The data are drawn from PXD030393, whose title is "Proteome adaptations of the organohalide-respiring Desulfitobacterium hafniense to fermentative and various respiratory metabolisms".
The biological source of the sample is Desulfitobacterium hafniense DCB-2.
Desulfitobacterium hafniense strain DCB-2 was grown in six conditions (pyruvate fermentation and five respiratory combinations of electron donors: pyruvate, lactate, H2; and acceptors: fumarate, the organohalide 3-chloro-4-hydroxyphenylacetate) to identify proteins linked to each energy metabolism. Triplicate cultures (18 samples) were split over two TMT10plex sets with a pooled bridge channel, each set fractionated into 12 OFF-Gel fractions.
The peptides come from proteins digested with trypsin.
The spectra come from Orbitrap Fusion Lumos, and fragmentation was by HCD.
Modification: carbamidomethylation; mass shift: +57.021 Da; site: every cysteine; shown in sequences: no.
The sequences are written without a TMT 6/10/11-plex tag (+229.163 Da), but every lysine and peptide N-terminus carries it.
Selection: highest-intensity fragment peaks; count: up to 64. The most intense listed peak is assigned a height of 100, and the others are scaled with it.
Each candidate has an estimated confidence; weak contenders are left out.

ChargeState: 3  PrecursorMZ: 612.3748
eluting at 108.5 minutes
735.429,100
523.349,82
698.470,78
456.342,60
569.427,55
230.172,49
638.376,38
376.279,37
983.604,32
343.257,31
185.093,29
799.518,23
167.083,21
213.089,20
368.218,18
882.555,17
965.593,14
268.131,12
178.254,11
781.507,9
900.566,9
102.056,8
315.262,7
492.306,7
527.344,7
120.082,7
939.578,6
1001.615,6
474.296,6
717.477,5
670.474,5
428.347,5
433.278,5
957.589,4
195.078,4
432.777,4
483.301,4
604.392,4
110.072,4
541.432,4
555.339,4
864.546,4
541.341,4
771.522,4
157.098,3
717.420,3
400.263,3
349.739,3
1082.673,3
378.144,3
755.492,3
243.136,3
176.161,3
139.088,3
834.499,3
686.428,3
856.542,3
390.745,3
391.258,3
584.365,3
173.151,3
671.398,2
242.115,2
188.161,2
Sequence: LIIETTTVPDFK, high
Theoretical neutral mass: 1834.0857 Da; Share of listed intensity explained: 81%; Cleavages seen: 11 of 11; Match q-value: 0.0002; Source protein: XkdN-like protein (Dhaf_1415, B8FNU6); Protein positions: 71-82
Ions assigned: {"376.279": "y1", "523.349": "y2", "638.376": "y3", "735.429": "y4", "368.218": "y4²⁺", "834.499": "y5", "343.257": "b1", "456.342": "b2", "569.427": "b3", "698.470": "b4", "799.518": "b5", "900.566": "b6", "1001.615": "b7", "717.420": "y4-H2O", "781.507": "b5-H2O", "882.555": "b6-H2O", "983.604": "b7-H2O", "1082.673": "b8-H2O", "315.262": "a1", "428.347": "a2", "541.432": "a3", "670.474": "a4", "771.522": "a5", "185.093": "int. PD-CO", "213.089": "int. PD", "243.136": "int. IE", "102.056": "immonium E", "120.082": "immonium F", "230.172": "tag ion"}